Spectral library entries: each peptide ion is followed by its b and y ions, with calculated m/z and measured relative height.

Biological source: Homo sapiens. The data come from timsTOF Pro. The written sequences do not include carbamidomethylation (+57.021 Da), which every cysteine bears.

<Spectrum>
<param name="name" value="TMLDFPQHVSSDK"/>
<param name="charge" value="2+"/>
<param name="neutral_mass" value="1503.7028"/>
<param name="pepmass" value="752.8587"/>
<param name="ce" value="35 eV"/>
<mass_to_charge>233.095 349.172 436.204 461.206 535.272 608.275 672.331 800.390 897.442 1044.511 1069.514 1159.538 1272.622</mass_to_charge>
<height>63 57 100 71 88 42 87 36 89 30 84 18 57</height>
<ion>"b2" "y3" "y4" "b4" "y5" "b5" "y6" "y7" "y8" "y9" "b9" "y10" "y11"</ion>
</Spectrum>

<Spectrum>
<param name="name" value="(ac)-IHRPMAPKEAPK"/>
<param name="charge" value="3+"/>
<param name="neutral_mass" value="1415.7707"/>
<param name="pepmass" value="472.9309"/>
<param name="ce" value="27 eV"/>
<mass_to_charge>244.166 444.245 487.274 551.795 587.313 845.445 1102.583</mass_to_charge>
<height>77 80 98 85 100 16 48</height>
<ion>"y2" "y4" "b8++" "b9++" "b10++" "b7" "b9"</ion>
</Spectrum>

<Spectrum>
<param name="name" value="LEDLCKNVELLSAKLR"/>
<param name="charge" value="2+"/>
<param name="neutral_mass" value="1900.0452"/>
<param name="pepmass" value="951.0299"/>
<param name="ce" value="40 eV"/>
<mass_to_charge>574.367 687.451 759.371 800.535 1101.525 1214.609 1327.693</mass_to_charge>
<height>91 100 53 34 74 25 16</height>
<ion>"y5" "y6" "b6" "y7" "b9" "b10" "b11"</ion>
</Spectrum>

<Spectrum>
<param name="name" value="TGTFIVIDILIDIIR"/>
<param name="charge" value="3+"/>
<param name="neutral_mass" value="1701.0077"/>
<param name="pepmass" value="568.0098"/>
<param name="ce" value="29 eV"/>
<mass_to_charge>516.314 629.398 847.456 855.566 970.593</mass_to_charge>
<height>100 45 86 45 8</height>
<ion>"y4" "y5" "b8" "y7" "y8"</ion>
</Spectrum>

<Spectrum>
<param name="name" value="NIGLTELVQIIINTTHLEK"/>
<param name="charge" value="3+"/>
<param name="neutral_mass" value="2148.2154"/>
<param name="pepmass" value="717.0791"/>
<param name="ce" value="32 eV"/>
<mass_to_charge>228.134 276.155 285.156 389.239 398.240 499.287 526.298 627.346 628.330 655.377 704.912 728.394 741.414 842.437 876.499 955.521 961.552 968.541 1068.605 1181.689 1194.709 1309.747</mass_to_charge>
<height>65 31 14 64 51 48 34 43 48 55 54 23 65 39 100 58 52 58 5 30 30 22</height>
<ion>"b2" "y2" "b3" "y3" "b4" "b5" "y4" "y5" "b6" "y11++" "y12++" "y6" "b7" "y7" "y15++" "y8" "y17++" "b9" "y9" "y10" "b11" "y11"</ion>
</Spectrum>

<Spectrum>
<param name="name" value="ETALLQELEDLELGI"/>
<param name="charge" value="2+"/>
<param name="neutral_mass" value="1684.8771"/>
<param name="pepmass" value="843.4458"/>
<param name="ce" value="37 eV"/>
<mass_to_charge>302.135 302.207 415.219 431.250 528.303 544.334 656.361 659.361 785.404 788.404 898.488 1027.531 1142.558 1158.589 1255.642 1384.684</mass_to_charge>
<height>68 72 100 57 49 10 61 58 21 37 81 8 70 8 63 27</height>
<ion>"b3" "y3" "b4" "y4" "b5" "y5" "b6" "y6" "b7" "y7" "b8" "b9" "b10" "y10" "b11" "b12"</ion>
</Spectrum>

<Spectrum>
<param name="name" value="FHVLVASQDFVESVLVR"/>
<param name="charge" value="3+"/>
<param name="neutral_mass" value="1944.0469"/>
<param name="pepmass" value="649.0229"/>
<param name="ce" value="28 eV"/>
<mass_to_charge>274.187 285.135 384.203 387.271 401.245 441.745 474.779 486.340 497.287 499.259 532.293 572.793 573.372 596.322 596.355 622.327 667.393 686.848 702.414 724.891 730.364 754.425 801.483 882.483 948.551 997.510 1063.578 1144.579 1243.647</mass_to_charge>
<height>38 43 32 93 47 58 84 46 43 46 36 30 80 24 50 29 47 40 100 61 64 39 32 16 81 36 27 12 18</height>
<ion>"y2" "b2" "b3" "y3" "y7++" "b8++" "y8++" "y4" "b4" "b9++" "y9++" "b10++" "y5" "y10++" "b5" "b11++" "b6" "b12++" "y6" "y13++" "b13++" "b7" "y7" "b8" "y8" "b9" "y9" "b10" "b11"</ion>
</Spectrum>

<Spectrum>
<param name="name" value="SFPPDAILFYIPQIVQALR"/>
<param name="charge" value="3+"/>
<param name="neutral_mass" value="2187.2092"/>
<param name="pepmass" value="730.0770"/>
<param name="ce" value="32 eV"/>
<mass_to_charge>288.203 359.240 462.785 487.299 519.327 586.367 699.451 728.361 827.510 841.445 924.562 929.035 988.514 1151.577 1264.661 1460.862</mass_to_charge>
<height>50 41 100 39 5 40 49 5 43 54 40 32 38 18 23 18</height>
<ion>"y2" "y3" "y8++" "y4" "y9++" "y5" "y6" "b7" "y7" "b8" "y8" "y16++" "b9" "b10" "b11" "y12"</ion>
</Spectrum>

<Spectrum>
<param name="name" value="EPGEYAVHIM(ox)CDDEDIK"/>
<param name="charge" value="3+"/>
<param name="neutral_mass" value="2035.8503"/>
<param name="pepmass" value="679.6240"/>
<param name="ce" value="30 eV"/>
<mass_to_charge>646.268 695.802 731.321 734.320 812.853 894.351 905.885 1154.470 1291.529 1390.598</mass_to_charge>
<height>63 37 100 28 65 28 27 18 35 16</height>
<ion>"y10++" "y11++" "y12++" "y6" "y13++" "y7" "y15++" "y9" "y10" "y11"</ion>
</Spectrum>

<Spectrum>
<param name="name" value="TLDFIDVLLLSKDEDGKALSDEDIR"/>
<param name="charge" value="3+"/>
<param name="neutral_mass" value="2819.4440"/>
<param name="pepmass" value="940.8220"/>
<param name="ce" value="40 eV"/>
<mass_to_charge>330.166 477.234 705.345 804.414 887.959 1009.026 1046.548 1058.560</mass_to_charge>
<height>69 83 55 83 86 75 64 100</height>
<ion>"b3" "b4" "b6" "b7" "b16++" "y18++" "y9" "y19++"</ion>
</Spectrum>

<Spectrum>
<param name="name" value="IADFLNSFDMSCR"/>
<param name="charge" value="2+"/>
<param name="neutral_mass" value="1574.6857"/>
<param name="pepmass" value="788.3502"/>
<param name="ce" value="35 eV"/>
<mass_to_charge>300.155 422.182 447.224 553.222 560.308 668.249 674.351 761.383 815.317 902.349 1016.392 1023.478 1129.476 1276.545 1391.572</mass_to_charge>
<height>100 78 39 50 62 38 35 42 65 70 62 30 61 33 28</height>
<ion>"b3" "y3" "b4" "y4" "b5" "y5" "b6" "b7" "y6" "y7" "y8" "b9" "y9" "y10" "y11"</ion>
</Spectrum>